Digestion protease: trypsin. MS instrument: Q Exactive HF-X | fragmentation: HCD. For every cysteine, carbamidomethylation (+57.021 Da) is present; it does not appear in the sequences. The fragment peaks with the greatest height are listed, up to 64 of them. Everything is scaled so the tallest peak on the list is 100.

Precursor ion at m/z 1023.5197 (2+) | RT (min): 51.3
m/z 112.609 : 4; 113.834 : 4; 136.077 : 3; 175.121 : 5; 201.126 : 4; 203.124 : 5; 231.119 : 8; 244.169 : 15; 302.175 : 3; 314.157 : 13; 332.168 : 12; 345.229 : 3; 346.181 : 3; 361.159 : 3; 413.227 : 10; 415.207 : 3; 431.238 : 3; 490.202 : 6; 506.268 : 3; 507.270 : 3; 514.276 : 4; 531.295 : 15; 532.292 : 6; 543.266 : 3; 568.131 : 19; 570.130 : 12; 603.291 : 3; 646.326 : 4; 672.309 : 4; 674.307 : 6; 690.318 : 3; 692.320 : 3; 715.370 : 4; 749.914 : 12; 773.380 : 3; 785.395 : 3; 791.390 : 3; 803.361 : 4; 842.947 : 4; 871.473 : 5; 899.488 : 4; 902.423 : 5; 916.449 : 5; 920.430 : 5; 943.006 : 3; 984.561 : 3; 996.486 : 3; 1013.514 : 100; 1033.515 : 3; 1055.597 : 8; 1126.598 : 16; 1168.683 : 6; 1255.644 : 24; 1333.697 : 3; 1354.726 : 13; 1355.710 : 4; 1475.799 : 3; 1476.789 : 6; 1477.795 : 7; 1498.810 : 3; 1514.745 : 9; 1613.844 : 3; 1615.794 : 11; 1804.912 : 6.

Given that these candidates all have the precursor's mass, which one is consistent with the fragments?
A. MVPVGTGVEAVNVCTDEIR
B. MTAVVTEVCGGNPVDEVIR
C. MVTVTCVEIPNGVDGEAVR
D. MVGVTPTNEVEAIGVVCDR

Answer: C

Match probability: 99%
Fragment ions: y10 = 1013.514 | y12 = 1255.644 | y11 = 1126.598 | y5 = 531.295 | b3-H2O = 314.157 | b3 = 332.168 | y15 = 1615.794 | b4-H2O = 413.227 | y14 = 1514.745 | b2 = 231.119 | b5 = 532.292 | internal TCVE = 490.202 | b6-H2O = 674.307 | b8 = 920.430 | a2 = 203.124 | b8-H2O = 902.423 | y1 = 175.121 | y6 = 646.326 | internal VT = 201.126 | b5-H2O = 514.276 | b6 = 692.320 | y10-NH3 = 996.486 | internal TVT = 302.175 | internal VTC = 361.159 | y8-NH3 = 785.395 | b7-H2O = 773.380 | b4 = 431.238 | b7 = 791.390 | y3 = 345.229 | b9 = 1033.515